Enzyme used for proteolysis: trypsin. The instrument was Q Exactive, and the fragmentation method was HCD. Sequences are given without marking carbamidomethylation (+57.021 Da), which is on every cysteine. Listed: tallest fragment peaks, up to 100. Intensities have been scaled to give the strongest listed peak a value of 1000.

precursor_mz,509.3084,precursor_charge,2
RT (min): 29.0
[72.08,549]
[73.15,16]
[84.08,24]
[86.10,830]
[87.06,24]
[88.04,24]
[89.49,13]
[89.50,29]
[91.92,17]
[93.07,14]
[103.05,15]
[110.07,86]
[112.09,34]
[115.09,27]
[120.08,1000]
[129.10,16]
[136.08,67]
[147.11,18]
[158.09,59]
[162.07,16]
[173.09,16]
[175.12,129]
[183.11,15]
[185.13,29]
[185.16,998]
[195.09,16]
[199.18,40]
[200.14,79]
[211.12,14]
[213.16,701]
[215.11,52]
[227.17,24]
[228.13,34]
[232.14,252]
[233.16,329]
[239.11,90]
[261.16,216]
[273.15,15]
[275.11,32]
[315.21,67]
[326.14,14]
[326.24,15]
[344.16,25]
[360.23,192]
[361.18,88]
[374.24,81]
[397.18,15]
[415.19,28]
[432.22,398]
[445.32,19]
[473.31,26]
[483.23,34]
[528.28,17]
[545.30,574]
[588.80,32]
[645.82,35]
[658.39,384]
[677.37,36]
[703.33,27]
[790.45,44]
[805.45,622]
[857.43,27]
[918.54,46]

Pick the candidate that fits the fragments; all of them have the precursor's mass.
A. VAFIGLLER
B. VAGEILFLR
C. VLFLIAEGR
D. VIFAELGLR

Answer: C, VLFLIAEGR. Number of matched b and y ions: 2 for A, 3 for B, 12 for C and 6 for D.

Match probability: 0.99
Ion assignments: {"175.12": "y1", "232.14": "y2", "361.18": "y3", "432.22": "y4", "545.30": "y5", "273.15": "y5++", "658.39": "y6", "805.45": "y7", "918.54": "y8", "213.16": "b2", "360.23": "b3", "473.31": "b4", "158.09": "y1-NH3", "215.11": "y2-NH3", "344.16": "y3-NH3", "415.19": "y4-NH3", "528.28": "y5-NH3", "185.16": "a2", "445.32": "a4", "185.13": "int. IA", "199.18": "int. LI-CO", "227.17": "int. LI", "233.16": "int. LF-CO", "261.16": "int. LF", "374.24": "int. LFL", "72.08": "immonium V", "86.10": "immonium L/I", "112.09": "immonium R-NH3", "120.08": "immonium F"}